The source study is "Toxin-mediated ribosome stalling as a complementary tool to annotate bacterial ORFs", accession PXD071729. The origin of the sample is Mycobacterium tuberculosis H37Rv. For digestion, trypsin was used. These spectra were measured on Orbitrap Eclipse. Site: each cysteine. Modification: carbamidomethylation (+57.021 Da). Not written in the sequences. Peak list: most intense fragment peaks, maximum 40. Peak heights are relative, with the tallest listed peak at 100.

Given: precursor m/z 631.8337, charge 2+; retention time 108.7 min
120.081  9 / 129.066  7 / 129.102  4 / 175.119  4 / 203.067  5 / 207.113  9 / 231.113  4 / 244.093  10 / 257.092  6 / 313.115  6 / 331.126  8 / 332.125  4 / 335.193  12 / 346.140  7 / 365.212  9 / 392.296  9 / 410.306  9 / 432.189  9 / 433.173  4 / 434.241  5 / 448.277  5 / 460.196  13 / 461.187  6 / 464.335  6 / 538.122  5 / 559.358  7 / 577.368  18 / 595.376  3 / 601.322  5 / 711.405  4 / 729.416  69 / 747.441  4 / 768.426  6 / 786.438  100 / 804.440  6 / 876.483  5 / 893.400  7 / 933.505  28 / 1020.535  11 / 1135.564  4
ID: GVTEETTTGVLR (90%)
PTMs: none; Precursor error: +1.1 ppm; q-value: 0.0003; Protein match: Adenosylhomocysteinase (ahcY, P9WGV3); Protein positions: 214-225; Species: Mycobacterium tuberculosis; Order taken from the database: G1-E4, T6-L11
What each peak is: a2 129.102 | y1 175.119 | y7-H2O++ 365.212 | TEET internal 461.187 | y7-H2O 729.416 | y7 747.441 | y8 876.483
Probably co-isolated: GADSFGPPSISTK, charge 2, m/z 632.31; its peaks: b2 129.066 | b3 244.093 | b4 331.126 | y3 335.193 | y4 448.277 | y8 786.438 | y9 933.505 | y10 1020.535 | y11 1135.564